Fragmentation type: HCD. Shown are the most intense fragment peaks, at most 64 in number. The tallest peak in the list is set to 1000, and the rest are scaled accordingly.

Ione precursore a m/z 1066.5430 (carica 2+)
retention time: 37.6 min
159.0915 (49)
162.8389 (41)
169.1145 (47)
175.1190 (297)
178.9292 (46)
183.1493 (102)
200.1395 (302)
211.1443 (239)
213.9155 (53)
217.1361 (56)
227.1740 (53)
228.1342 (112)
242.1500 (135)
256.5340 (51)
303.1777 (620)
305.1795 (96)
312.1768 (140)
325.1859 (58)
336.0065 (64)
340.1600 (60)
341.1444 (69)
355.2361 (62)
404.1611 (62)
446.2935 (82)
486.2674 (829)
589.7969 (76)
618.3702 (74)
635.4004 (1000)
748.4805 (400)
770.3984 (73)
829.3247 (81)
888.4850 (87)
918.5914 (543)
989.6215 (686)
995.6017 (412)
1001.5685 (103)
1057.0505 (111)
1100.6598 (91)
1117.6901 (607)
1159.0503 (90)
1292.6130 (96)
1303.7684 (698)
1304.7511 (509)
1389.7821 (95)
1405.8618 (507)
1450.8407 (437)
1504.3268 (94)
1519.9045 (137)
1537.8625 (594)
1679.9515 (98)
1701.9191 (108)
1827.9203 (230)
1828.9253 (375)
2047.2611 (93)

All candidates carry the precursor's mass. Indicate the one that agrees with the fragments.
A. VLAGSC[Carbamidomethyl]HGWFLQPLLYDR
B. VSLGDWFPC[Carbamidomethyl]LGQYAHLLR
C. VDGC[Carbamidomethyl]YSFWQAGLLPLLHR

Candidate C. Matched b and y fragment ions: 1 for A, 1 for B and 11 for C.

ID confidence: almost certain
Marked peaks: 159.0915 imm(W); 175.1190 y1; 183.1493 int(LP-CO); 211.1443 int(LP); 227.1740 int(LL); 242.1500 int(AGL); 312.1768 y2; 355.2361 int(AGLL); 618.3702 y5-NH3; 635.4004 y5; 748.4805 y6; 829.3247 b7; 918.5914 y8; 989.6215 y9; 1100.6598 y10-NH3; 1117.6901 y10; 1303.7684 y11; 1450.8407 y12; 1537.8625 y13